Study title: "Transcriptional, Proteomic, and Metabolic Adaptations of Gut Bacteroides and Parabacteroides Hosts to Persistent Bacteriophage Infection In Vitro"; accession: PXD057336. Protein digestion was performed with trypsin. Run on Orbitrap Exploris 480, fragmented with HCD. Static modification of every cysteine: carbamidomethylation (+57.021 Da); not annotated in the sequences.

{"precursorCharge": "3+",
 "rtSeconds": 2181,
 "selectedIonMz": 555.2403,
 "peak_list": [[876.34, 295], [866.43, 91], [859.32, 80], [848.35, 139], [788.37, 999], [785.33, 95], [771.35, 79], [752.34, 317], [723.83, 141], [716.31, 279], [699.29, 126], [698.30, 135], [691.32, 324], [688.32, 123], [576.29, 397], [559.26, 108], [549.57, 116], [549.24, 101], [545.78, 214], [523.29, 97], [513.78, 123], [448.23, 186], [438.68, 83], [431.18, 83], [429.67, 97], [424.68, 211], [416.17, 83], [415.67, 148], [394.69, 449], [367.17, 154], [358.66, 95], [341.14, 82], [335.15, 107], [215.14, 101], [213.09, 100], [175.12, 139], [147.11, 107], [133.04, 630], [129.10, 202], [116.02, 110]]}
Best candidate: CGGRPTSCPDQLCR, 0.99
Modified residues: only the fixed ones
Matched intensity: 77%
Cleavages seen: 10 of 13
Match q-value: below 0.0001
Fragment matches: 133.04 a1; 175.12 y1; 213.09 internal PD; 335.15 y2; 341.14 internal PDQ; 358.66 b7²⁺; 394.69 y6²⁺; 429.67 b8-H2O²⁺; 431.18 b4; 438.68 b8²⁺; 448.23 y3; 549.24 parent-H2O³⁺; 549.57 parent-NH3³⁺; 559.26 y4-NH3; 576.29 y4; 688.32 a7; 691.32 y5; 698.30 b7-H2O; 699.29 b7-NH3; 716.31 b7; 723.83 y12²⁺; 752.34 y13²⁺; 771.35 y6-NH3; 788.37 y6; 848.35 a8; 859.32 b8-NH3; 876.34 b8